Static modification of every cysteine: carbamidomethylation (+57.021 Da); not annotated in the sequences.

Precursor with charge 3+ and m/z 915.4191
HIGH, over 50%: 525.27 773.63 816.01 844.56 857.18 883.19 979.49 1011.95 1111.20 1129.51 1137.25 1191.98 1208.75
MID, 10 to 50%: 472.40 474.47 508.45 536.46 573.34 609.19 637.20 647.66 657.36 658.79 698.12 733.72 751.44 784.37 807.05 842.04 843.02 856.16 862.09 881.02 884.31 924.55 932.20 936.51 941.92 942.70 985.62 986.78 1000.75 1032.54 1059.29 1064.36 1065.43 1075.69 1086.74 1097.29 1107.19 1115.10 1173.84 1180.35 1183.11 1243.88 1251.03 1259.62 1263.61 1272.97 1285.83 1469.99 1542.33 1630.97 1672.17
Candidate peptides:
  AEGAGTEEEGTPKEN(+0.98)EAQAAAETPEVK, probability 0.65
  AEGAGTEEEGTPKENEAQ(+0.98)AAAETPEVK, probability 0.10
Neutral mass: 2743.235 Da
What each peak is (first sequence): y4+ at 472.40, y5+ at 573.34, y7+ at 773.63, y8+ at 844.56, y16++ at 857.18, y19++ at 1000.75, y20++ at 1065.43, y22++ at 1180.35, y23++ at 1208.75, y25++ at 1272.97, b11+ at 1032.54, b15++ at 751.44, b16++ at 816.01, b20++ at 986.78, b22++ at 1086.74, b23++ at 1137.25, b16-H2O++ at 807.05, b12+ or y21++ at 1129.51

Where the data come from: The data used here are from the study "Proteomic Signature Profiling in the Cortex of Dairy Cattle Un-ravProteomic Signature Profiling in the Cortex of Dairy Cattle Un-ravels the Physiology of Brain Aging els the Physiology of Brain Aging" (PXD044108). The sample comes from Bos taurus. Experimental condition: material: brain cortex; health: healthy; treatment: adult (7-12 years). Protease used: trypsin. Fragmentation by CID; spectra measured on LTQ Orbitrap. Fragments were measured at unit resolution, so match them within 0.5 m/z.